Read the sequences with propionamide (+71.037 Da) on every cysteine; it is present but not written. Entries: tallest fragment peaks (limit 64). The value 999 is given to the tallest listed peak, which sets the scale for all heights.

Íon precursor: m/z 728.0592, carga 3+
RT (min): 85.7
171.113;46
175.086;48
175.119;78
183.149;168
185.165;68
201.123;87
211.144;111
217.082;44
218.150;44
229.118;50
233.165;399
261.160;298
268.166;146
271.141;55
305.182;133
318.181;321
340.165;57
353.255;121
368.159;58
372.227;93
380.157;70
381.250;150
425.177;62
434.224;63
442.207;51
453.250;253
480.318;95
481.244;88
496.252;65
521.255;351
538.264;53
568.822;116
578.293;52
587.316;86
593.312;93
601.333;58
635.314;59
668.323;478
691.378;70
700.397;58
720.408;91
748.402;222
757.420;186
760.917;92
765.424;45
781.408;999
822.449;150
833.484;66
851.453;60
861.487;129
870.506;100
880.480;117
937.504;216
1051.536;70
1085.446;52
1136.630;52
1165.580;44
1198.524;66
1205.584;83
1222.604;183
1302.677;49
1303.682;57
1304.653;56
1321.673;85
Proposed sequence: IFGYPIGIVGNNGVLFSESAK
Reliability: almost certain, 99%
Mods: none
Molecular formula: C102H156N24O29
Explained intensity: 74%
Cleavages seen: 18 of 20
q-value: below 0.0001
Protein match: Methylcrotonoyl-CoA carboxylase beta chain, mitochondrial (MCCC2, E1BPP6)
Order not shown by the fragments: I1-F2, A20-K21
Identified fragments:
171.113;46 IG internal
175.086;48 unknown
175.119;78 unknown
183.149;168 PI-CO internal
185.165;68 unknown
201.123;87 y2-NH3
211.144;111 PI internal
217.082;44 SE internal
218.150;44 y2
229.118;50 unknown
233.165;399 a2
261.160;298 b2
268.166;146 PIG internal
271.141;55 VGN internal
305.182;133 y3
318.181;321 b3
340.165;57 unknown
353.255;121 unknown
368.159;58 FGY internal
372.227;93 unknown
380.157;70 unknown
381.250;150 PIGI internal
425.177;62 unknown
434.224;63 y4
442.207;51 unknown
453.250;253 a4
480.318;95 PIGIV internal
481.244;88 b4
496.252;65 unknown
521.255;351 y5
538.264;53 unknown
568.822;116 unknown
578.293;52 b5
587.316;86 unknown
593.312;93 unknown
601.333;58 unknown
635.314;59 unknown
668.323;478 y6
691.378;70 b6
700.397;58 unknown
720.408;91 a7
748.402;222 b7
757.420;186 unknown
760.917;92 unknown
765.424;45 unknown
781.408;999 y7
822.449;150 unknown
833.484;66 unknown
851.453;60 y17²⁺
861.487;129 b8
870.506;100 unknown
880.480;117 y8
937.504;216 y9
1051.536;70 y10
1085.446;52 unknown
1136.630;52 unknown
1165.580;44 y11
1198.524;66 unknown
1205.584;83 y12-NH3
1222.604;183 y12
1302.677;49 b13
1303.682;57 b13 isotope
1304.653;56 y13-NH3
1321.673;85 y13

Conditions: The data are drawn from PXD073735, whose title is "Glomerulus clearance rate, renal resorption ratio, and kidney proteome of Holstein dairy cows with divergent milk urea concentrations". The sample was taken from Bos taurus. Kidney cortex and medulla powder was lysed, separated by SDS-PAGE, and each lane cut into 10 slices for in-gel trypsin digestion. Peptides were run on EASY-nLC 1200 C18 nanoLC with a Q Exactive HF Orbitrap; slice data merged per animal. Proteins were cut into peptides with trypsin. MS used: Q Exactive HF.